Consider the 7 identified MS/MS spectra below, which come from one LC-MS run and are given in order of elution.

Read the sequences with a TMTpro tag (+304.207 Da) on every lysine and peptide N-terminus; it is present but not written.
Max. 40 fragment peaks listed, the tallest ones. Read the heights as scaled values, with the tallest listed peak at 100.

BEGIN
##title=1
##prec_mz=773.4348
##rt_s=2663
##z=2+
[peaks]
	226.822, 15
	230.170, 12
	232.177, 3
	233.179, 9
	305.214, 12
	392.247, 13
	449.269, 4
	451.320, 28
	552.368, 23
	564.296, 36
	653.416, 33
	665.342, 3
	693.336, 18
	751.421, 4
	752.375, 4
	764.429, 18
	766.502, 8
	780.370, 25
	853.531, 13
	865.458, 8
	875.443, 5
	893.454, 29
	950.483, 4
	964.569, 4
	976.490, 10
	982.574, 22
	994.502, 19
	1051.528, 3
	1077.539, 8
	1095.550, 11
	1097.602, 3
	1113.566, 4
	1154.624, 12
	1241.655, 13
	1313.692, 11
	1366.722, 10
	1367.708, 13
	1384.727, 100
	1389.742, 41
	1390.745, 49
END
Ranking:
* SGDESLTTK [99%]
PTMs: only the fixed ones; Error: +0.5 ppm; Stretches of unproven order: none
Fragment ions:
564.296,b3
653.416,y3
893.454,b6
451.320,y1
780.370,b5
552.368,y2
982.574,y6
994.502,b7
693.336,b4
764.429,precursor-H2O++
392.247,b1
853.531,y5
1154.624,y8
305.214,cleaved tag
1095.550,b8
976.490,b7-H2O
766.502,y4
865.458,a6
1077.539,b8-H2O
875.443,b6-H2O
964.569,y6-H2O
449.269,b2
752.375,a5
665.342,a4
1097.602,y7

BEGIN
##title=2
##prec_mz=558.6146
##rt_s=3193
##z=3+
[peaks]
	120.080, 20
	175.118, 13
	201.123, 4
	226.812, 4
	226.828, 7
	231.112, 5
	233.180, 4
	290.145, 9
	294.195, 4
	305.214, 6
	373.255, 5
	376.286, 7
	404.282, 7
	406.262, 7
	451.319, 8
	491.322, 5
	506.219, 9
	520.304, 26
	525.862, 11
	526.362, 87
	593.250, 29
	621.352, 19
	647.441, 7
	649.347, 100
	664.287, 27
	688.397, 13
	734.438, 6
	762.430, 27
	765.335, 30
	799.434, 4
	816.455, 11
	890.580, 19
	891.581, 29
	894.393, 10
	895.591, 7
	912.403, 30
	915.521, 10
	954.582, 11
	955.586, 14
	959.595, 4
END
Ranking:
* TNEIFTASSEDR [99%]
PTMs: only the fixed ones; Error: -0.5 ppm; Stretches of unproven order: S9-E10
Fragment ions:
649.347,b3
765.335,y7
912.403,y8
593.250,y5
762.430,b4
664.287,y6
520.304,b2
120.080,imm F
621.352,a3
175.118,y1
894.393,y8-H2O
506.219,y4
290.145,y2
406.262,b1
734.438,a4
305.214,cleaved tag

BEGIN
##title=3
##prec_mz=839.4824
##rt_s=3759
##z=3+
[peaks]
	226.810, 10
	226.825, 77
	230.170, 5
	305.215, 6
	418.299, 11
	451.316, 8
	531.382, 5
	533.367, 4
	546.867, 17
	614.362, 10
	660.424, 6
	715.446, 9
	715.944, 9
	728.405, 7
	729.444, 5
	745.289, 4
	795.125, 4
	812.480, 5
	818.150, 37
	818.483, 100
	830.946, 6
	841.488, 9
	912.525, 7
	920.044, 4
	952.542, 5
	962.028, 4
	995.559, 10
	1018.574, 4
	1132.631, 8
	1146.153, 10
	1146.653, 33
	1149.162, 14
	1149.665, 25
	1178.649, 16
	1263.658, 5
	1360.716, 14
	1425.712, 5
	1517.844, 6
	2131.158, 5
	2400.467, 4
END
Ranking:
* LIEKPMHM(+15.99)ALNPSVGVR [85%]
PTMs: oxidation on M8; Error: -0.4 ppm; Stretches of unproven order: P5-H7, P12-R17
Fragment ions:
818.483,precursor-CH4SO+++ isotope
818.150,precursor-CH4SO+++
546.867,b4++
1360.716,y13-CH4SO
418.299,b1
614.362,y6
995.559,y10-CH4SO
841.488,y8
912.525,y9
728.405,y7
660.424,b3
305.215,cleaved tag
531.382,b2
729.444,b7++
1263.658,y12-CH4SO

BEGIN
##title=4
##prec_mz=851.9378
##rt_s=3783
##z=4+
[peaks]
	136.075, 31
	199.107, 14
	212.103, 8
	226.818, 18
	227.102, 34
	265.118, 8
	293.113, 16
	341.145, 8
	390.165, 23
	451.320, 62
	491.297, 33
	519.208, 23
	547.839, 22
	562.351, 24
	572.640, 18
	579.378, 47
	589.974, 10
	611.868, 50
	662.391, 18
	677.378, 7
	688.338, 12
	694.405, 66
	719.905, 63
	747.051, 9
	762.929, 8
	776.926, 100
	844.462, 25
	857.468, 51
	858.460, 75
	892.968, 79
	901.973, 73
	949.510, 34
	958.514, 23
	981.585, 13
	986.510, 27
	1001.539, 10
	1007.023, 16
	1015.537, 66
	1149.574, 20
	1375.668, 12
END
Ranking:
* KEDIQTDNYSLNPEYEYDQK [99%]
PTMs: only the fixed ones; Error: -0.6 ppm; Stretches of unproven order: K1-D3, P13-E14
Fragment ions:
776.926,b8++
892.968,b10-H2O++
858.460,b9++
901.973,b10++
694.405,y3
1015.537,b12++
719.905,b7++
451.320,y1
857.468,y4
611.868,b5++
579.378,y2
949.510,b11-H2O++
227.102,int PE
491.297,b3++
136.075,imm Y
986.510,y5
562.351,y2-NH3
519.208,int PEYE
390.165,int PEY
958.514,b11++
547.839,b4++
1149.574,y6
662.391,b6++
293.113,int EY
1007.023,b12-NH3++
199.107,int PE-CO
981.585,b3
1375.668,y8
688.338,y8++
212.103,int NP
341.145,int NPE
265.118,int EY-CO
677.378,y3-NH3

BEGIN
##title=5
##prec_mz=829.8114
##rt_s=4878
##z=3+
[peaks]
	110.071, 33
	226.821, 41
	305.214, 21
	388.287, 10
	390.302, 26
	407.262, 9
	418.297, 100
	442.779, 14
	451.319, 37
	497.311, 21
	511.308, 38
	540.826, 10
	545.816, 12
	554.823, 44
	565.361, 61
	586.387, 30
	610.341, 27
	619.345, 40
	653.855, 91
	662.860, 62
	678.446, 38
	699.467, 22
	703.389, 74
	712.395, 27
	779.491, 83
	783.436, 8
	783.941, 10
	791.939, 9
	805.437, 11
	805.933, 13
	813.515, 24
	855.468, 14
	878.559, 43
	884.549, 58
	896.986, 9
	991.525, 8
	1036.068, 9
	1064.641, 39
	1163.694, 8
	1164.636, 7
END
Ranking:
* IPALNAHSESVWVTLNK [99%]
PTMs: only the fixed ones; Error: -0.8 ppm; Stretches of unproven order: P2-A3
Fragment ions:
418.297,b1
653.855,b10-H2O++
779.491,y4
703.389,b11-H2O++
662.860,b10++
565.361,y2
884.549,b6
554.823,b8++
878.559,y5
619.345,b9++
1064.641,y6
511.308,b7++
678.446,y3
451.319,y1
110.071,imm H
586.387,b3
610.341,b9-H2O++
712.395,b11++
390.302,a1
813.515,b5
699.467,b4
305.214,cleaved tag
805.933,b12++ isotope
545.816,b8-H2O++
805.437,b12++
896.986,b14-NH3++

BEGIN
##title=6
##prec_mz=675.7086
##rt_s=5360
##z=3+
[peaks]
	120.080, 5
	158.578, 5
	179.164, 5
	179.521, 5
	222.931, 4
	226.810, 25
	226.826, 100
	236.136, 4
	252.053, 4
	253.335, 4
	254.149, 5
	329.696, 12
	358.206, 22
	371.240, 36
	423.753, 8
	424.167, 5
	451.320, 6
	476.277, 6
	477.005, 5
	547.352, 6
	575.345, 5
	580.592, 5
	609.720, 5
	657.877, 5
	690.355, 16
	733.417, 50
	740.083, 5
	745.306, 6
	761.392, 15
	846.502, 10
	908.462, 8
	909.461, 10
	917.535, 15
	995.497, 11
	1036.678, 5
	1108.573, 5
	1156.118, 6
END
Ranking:
* NGVTGIALSFAGFDPVR [99%]
PTMs: only the fixed ones; Error: +1.2 ppm; Stretches of unproven order: N1-G2, T4-G5, G12-D14, P15-R17
Fragment ions:
733.417,b5
371.240,y3
690.355,y6
761.392,y7
917.535,b7
995.497,y9
846.502,b6
908.462,y8
476.277,b2
547.352,a3
575.345,b3
120.080,imm F
1108.573,y10

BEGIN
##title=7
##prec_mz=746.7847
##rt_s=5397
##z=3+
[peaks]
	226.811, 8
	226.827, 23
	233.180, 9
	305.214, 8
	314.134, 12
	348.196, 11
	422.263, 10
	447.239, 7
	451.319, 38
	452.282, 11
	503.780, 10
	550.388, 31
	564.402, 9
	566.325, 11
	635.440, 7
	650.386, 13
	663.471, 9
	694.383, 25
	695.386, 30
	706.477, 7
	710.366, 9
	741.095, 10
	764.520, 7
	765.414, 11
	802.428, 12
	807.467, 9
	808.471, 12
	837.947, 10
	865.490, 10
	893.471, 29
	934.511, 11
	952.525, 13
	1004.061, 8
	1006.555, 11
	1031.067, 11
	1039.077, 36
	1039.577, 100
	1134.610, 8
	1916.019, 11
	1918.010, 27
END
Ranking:
* MTLDQLQVLQTIVK [99%]
PTMs: only the fixed ones; Error: +0.4 ppm; Stretches of unproven order: M1-L3, V8-Q10
Fragment ions:
451.319,y1
550.388,y2
893.471,b5
650.386,b3
765.414,b4
1006.555,b6
663.471,y3
305.214,cleaved tag
1134.610,b7
764.520,y4

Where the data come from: The sample is from Bdellovibrio bacteriovorus HD100. Sample details: strain: HD100 and K-12 MG1655; material: cell pellet; genotype: wild type; medium: Ca/HEPES buffer. Digested with trypsin. The data come from Orbitrap Fusion Lumos.